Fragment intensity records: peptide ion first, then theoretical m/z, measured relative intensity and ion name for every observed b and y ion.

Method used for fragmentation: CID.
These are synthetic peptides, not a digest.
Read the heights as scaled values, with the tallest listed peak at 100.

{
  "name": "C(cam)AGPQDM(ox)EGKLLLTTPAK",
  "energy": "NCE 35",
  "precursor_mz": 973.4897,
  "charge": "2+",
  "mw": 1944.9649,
  "mzs": [315.203,416.250,514.208,517.298,629.235,630.382,716.889,743.466,776.270,816.392,829.445,856.550,857.956,864.918,893.474,900.437,905.313,1041.667,1090.429,1170.709,1203.513,1316.597,1317.745,1429.681,1432.772,1530.729,1631.777],
  "intensities": [63.6,36.4,9.1,45.5,36.4,63.6,18.2,36.4,9.1,18.2,72.7,45.5,100.0,9.1,36.4,45.5,18.2,54.5,9.1,18.2,18.2,27.3,90.9,45.5,18.2,18.2,36.4],
  "ion": ["y3","y4","b5","y5","b6","y6","y13^2","y7","b7","b15^2","y15^2","y8","y16^2","b16^2","y17^2","b17^2","b8","y10","b10","y11","b11","b12","y12","b13","y13","b14","b15"]
}

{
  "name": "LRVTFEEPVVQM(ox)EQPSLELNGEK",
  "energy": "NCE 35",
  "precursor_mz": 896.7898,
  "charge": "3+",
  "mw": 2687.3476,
  "mzs": [333.177,369.261,447.220,470.309,486.761,493.761,536.295,557.791,560.304,585.830,617.377,622.312,649.859,689.346,695.830,723.376,746.420,759.859,787.898,802.430,809.393,851.927,875.462,889.463,907.454,943.969,971.975,972.515,986.515,1065.033,1071.583,1110.031,1114.574,1121.575,1160.554,1170.652,1178.596,1210.089,1243.616,1271.628,1298.710,1390.652,1445.746,1518.710,1574.788,1702.847],
  "intensities": [4.0,1.0,6.0,2.0,1.0,11.0,3.0,3.0,8.0,4.0,3.0,1.0,6.0,14.0,9.0,13.0,7.0,18.0,23.0,12.0,18.0,95.0,39.0,7.0,7.0,1.0,4.0,3.0,100.0,10.0,19.0,1.0,14.0,9.0,1.0,24.0,9.0,1.0,10.0,4.0,6.0,6.0,2.0,4.0,3.0,3.0],
  "ion": ["y3","b3","y4","b4","b8^2","y9^2","b9^2","y10^2","y5","b10^2","b5","y11^2","b11^2","y6","y12^2","b12^2","b6","y13^2","b13^2","y7","y14^2","b14^2","b7","y8","y16^2","b16^2","y17^2","b8","y9","b18^2","b9","y19^2","y10","b19^2","y20^2","b10","b20^2","y21^2","y11","b22^2","b11","y12","b12","y13","b13","b14"]
}

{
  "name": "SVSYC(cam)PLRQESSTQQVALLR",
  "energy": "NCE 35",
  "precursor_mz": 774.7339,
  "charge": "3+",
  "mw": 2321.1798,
  "mzs": [274.140,286.200,288.203,401.287,414.259,437.203,464.782,472.324,482.239,508.298,546.269,551.814,571.393,597.234,610.790,616.336,654.306,680.365,694.286,697.822,699.451,748.346,758.416,807.371,812.375,814.958,827.510,863.484,876.404,925.939,928.557,943.499,961.457,963.472,1015.589,1017.999,1025.031,1068.547,1074.541,1091.530,1102.621,1118.081,1220.573,1231.664,1307.605,1394.637,1495.685],
  "intensities": [1.1,1.1,16.0,30.9,5.3,1.1,7.4,52.1,3.2,5.3,7.4,6.4,38.3,11.7,16.0,5.3,27.7,6.4,6.4,6.4,46.8,10.6,27.7,4.3,31.9,3.2,26.6,59.6,31.9,40.4,10.6,48.9,31.9,6.4,17.0,14.9,27.7,100.0,37.2,4.3,14.9,1.1,8.5,2.1,7.4,3.2,1.1],
  "ion": ["b3","y5^2","y2","y3","y7^2","b4","y8^2","y4","b8^2","y9^2","b9^2","y10^2","y5","b5","b10^2","y11^2","b11^2","y12^2","b6","b12^2","y6","b13^2","y13^2","b7","b14^2","y14^2","y7","y15^2","b15^2","b16^2","y8","y16^2","b17^2","b8","y9","b18^2","y17^2","y18^2","b19^2","b9","y10","y19^2","b10","y11","b11","b12","b13"]
}

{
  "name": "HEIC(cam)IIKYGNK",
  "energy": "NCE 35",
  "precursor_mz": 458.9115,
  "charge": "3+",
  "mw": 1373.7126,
  "mzs": [147.113,159.592,241.124,261.156,267.109,270.615,305.171,318.177,327.157,361.713,380.193,383.699,418.255,447.747,481.241,498.271,529.279,540.224,554.813,557.789,609.336,614.811,619.334,653.308,722.420,766.392,835.504,894.487,995.534],
  "intensities": [8.0,1.0,2.0,3.0,32.0,9.0,13.0,19.0,9.0,16.0,20.0,5.0,4.0,5.0,92.0,13.0,10.0,77.0,55.0,8.0,100.0,54.0,80.0,87.0,30.0,75.0,7.0,4.0,3.0],
  "ion": ["y1","y3^2","y4^2","y2","b2","b4^2","y5^2","y3","b5^2","y6^2","b3","b6^2","y7^2","b7^2","y4","y8^2","b8^2","b4","y9^2","b9^2","y5","b10^2","y10^2","b5","y6","b6","y7","b7","y8"]
}

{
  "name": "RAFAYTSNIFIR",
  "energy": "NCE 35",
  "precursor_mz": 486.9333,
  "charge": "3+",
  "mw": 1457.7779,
  "mzs": [175.119,228.146,274.681,288.203,305.161,331.703,355.685,375.214,399.201,425.743,435.271,446.251,456.222,512.764,542.793,548.355,586.298,609.314,616.327,642.840,651.846,662.398,710.362,749.430,797.394,850.478,911.437],
  "intensities": [4.2,4.2,4.2,13.7,4.2,7.4,34.7,12.6,10.5,11.6,100.0,12.6,24.2,100.0,2.1,16.8,13.7,17.9,2.1,22.1,2.1,23.2,11.6,9.5,5.3,3.2,15.8],
  "ion": ["y1","b2","y4^2","y2","b5^2","y5^2","b6^2","b3","b7^2","y7^2","y3","b4","b8^2","b9^2","y9^2","y4","b10^2","b5","y10^2","b11^2","y11^2","y5","b6","y6","b7","y7","b8"]
}

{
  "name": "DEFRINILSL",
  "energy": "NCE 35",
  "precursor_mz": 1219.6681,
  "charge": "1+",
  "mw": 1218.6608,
  "mzs": [548.246,775.373,828.530,888.457,975.599,1001.541,1088.573,1104.641],
  "intensities": [4.0,3.0,2.0,2.0,100.0,5.0,9.0,73.0],
  "ion": ["b4","b6","y7","b7","y8","b8","b9","y9"]
}